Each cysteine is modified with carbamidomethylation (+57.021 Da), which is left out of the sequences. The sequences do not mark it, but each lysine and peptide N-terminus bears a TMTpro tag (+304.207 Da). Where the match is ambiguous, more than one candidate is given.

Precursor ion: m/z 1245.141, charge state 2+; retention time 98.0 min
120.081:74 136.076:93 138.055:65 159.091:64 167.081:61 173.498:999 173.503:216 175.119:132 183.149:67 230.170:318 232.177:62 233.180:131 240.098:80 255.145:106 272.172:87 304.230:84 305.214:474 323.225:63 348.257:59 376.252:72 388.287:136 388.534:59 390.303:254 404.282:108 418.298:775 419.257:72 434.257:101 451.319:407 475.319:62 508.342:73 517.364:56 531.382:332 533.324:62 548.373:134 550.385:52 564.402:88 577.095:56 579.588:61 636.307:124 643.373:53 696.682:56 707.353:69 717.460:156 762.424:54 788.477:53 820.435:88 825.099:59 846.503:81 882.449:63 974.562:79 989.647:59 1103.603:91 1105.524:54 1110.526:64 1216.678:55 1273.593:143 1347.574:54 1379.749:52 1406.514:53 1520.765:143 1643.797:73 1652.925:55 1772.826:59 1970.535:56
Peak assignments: 175.119 (y1), 272.172 (y2), 636.307 (y5), 882.449 (y7), 1110.526 (y9), 1273.593 (y10), 1772.826 (y14), 418.298 (b1), 531.382 (b2), 717.460 (b3), 846.503 (b4), 974.562 (b5), 1103.603 (b6), 1216.678 (b7), 1379.749 (b8), 255.145 (y2-NH3), 390.303 (a1), 120.081 (imm. F), 136.076 (imm. Y), 159.091 (imm. W), 305.214 (intact tag)
Proposed sequence: LLWEQELYNNFVYNSPR
Match confidence: very strong
Mods: only the fixed ones; Elemental formula: C110[13C]7H170N26[15N]2O32; Share of listed intensity explained: 41%; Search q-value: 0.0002; Stretches of unproven order: F11-V12, Y13-S15

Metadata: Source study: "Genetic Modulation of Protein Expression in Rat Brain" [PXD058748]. organism=Rattus norvegicus. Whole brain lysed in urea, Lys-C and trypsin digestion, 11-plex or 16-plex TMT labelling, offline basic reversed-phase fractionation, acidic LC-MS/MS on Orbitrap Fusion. Sample conditions: material: whole brain. The protease used was trypsin. These are HCD spectra acquired on Orbitrap Fusion.